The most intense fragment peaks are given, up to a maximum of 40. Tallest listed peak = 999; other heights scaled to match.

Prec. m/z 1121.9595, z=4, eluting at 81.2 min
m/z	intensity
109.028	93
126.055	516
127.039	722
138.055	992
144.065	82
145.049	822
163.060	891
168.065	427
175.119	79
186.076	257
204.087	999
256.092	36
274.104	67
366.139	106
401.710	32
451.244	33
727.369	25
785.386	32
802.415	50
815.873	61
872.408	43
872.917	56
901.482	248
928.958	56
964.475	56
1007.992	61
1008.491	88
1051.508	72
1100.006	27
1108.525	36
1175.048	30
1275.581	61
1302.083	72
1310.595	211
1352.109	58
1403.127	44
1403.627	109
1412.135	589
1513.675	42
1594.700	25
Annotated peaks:
175.119,y1 +R
802.415,y6
401.710,y6²⁺
901.482,y7 +V
451.244,y7²⁺
815.873,y13²⁺
872.408,y14²⁺ +I
928.958,y15²⁺ +L
964.475,y16²⁺ +A
1007.992,y17²⁺ +S
1051.508,y18²⁺ +S
1108.525,y19²⁺ +N
274.104,b3 +ASD
785.386,y6-NH3
1100.006,y19-NH3²⁺
256.092,b3-H2O
138.055,HexNAc fragment
144.065,HexNAc fragment
168.065,HexNAc-2H2O
186.076,HexNAc-H2O
204.087,HexNAc
366.139,HexHexNAc
1310.595,Y0²⁺
1412.135,Y1²⁺
1513.675,Y2²⁺
1594.700,Y3²⁺
872.917,y14²⁺ 13C
1008.491,y17²⁺ 13C
Hits:
  ASDMN[+1864.6342]SSALISMMHQDVPWGMRR - 90%
Modifications: an N-glycan of composition HexNAc2Hex9 on N5
Theoretical neutral mass: 4483.8156 Da
Backbone bonds with an ion: 11 of 22
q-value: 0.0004
Protein: Lactase/phlorizin hydrolase (Lct, F8VPT3)
Position in protein: 1237-1259
Protein's organism: Mus musculus
Neutral mass: 4483.809 Da
Order not fixed by the main ion series: A1-D3, S11-D16, P18-R22

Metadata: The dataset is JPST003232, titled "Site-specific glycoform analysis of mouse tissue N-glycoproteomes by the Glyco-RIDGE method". Species: Mus musculus. Conditions of this sample: material: pancreas. Protease for the digest: trypsin. Run on LTQ Orbitrap Velos.